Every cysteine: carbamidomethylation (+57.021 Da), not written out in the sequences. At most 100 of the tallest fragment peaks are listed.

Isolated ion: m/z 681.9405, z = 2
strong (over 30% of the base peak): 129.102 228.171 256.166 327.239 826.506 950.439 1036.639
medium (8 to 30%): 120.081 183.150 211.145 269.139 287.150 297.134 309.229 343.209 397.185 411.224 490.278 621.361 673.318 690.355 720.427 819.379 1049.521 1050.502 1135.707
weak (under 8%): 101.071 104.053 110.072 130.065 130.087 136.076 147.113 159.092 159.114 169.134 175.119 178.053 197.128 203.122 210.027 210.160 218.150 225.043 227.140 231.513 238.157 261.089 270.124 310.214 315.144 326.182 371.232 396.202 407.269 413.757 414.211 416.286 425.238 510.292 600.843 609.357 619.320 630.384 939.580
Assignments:
147.11,y1
218.15,y2
416.29,y4
630.38,y6
826.51,y8
413.76,y8^2
939.58,y9
1036.64,y10
1135.71,y11
228.17,b2
327.24,b3
129.10,y1-H2O
130.09,y1-NH3
210.16,b2-H2O
211.15,b2-NH3
309.23,b3-H2O
310.21,b3-NH3
407.27,b4-NH3
411.22,internal-PVDV
425.24,internal-LPVD
510.29,internal-PVDVV
609.36,internal-PVDVVV
621.36,internal-PLPVDV
Assignment: VKVPLPVDVVVAK - 99%
Mods: none; Elemental formula: C65H115N15O16; Mass error: +1.3 ppm; Matched intensity: 52%; Bond coverage: 8 of 12; Order not fixed by the main ion series: V1-K2, P6-V7, D8-V9

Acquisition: The sample was digested using trypsin. Tandem mass spectra were obtained on Orbitrap Fusion. Fragment peaks have been charge-reduced to 1+ wherever their charge could be determined.